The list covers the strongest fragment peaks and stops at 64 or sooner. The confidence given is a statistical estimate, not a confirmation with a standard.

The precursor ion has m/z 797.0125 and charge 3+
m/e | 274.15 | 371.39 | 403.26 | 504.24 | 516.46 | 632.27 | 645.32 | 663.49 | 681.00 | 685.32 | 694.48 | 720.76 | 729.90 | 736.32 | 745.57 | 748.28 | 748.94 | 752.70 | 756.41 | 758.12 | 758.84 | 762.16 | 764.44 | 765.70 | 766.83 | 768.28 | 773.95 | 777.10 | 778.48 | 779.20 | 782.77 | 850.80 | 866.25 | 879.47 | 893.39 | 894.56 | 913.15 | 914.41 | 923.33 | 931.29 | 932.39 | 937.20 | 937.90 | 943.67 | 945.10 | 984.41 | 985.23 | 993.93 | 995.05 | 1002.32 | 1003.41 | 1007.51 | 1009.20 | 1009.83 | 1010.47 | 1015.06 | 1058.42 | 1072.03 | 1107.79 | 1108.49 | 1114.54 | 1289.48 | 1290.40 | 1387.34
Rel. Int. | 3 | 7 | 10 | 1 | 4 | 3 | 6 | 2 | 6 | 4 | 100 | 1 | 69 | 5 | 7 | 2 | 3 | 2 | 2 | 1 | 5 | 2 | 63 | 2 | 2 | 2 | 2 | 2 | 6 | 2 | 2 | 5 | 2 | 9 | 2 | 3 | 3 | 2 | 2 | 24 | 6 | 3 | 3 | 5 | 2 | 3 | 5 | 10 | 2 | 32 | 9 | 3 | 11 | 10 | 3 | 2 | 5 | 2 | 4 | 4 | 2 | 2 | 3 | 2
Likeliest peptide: VFEQQGIEAPS(ph)DDDDFIEVR 99%
Mods: phosphorylation on S11
Molecular formula: C100H150N25O41P
Calculated mass: 2388.0159 Da
Error: -0.1 ppm
Matched intensity: 80%
Bond coverage: 12 of 19
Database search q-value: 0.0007
Neutral mass: 2388.016 Da
Fragment ions: 274.15 -> y2, 403.26 -> y3, 516.46 -> y4, 632.27 -> b5, 681.00 -> y12-H3PO4++, 685.32 -> y11-H2O++, 694.48 -> y11++, 729.90 -> y12++, 745.57 -> y13-H3PO4++, 748.94 -> b13++, 764.44 -> p-H3PO4+++, 778.48 -> y6, 850.80 -> y14++, 879.47 -> y15++, 894.56 -> y16-H3PO4++, 914.41 -> b8-NH3, 931.29 -> b8, 932.39 -> b8 13C, 943.67 -> y16++, 984.41 -> b9-H2O, 993.93 -> b17++, 1002.32 -> b9, 1003.41 -> b9 13C, 1007.51 -> y17++, 1009.20 -> b18-H3PO4++, 1058.42 -> b18++, 1289.48 -> y11-H3PO4, 1290.40 -> y10

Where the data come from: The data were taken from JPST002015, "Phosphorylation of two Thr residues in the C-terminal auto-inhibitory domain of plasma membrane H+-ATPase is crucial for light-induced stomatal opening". The sample was obtained from Arabidopsis thaliana. Sample details: material: guard cell protoplasts; extract: phosphopeptides (HAMMOC enrichment). The digest was prepared with trypsin. The instrument used was LTQ Orbitrap. Fragment m/z values are accurate only to about 0.5.